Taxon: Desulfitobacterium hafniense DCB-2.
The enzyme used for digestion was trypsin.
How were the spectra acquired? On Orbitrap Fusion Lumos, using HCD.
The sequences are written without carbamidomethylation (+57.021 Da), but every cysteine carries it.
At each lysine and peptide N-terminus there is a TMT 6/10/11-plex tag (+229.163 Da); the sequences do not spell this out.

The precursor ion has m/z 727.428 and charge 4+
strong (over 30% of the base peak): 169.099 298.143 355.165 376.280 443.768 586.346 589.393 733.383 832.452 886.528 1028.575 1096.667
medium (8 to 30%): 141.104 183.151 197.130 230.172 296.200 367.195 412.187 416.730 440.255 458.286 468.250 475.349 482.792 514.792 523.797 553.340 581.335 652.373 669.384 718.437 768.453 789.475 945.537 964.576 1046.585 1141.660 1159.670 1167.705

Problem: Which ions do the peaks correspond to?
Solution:
y1 376.280
y2 475.349
y3 589.393
y4 718.437
y5 789.475
y6 886.528
y6²⁺ 443.768
y8 1096.667
y9 1167.705
b2 458.286
b4 586.346
b5 733.383
b6 832.452
b7 945.537
b8 1046.585
b9 1159.670
b5-CH4SO 669.384
b6-CH4SO 768.453
b8-H2O 1028.575
b9-H2O 1141.660
int. PA-CO 141.104
int. PA 169.099
int. PAE 298.143
int. PAEG 355.165
int. PAEN 412.187
int. PAEGL 468.250
int. PAEGLL 581.335
cleaved tag 230.172

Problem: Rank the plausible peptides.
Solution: LDAGM(+15.99)VLTLPAEGLLAPLPAENVK, almost certain

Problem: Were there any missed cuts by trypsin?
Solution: No, none.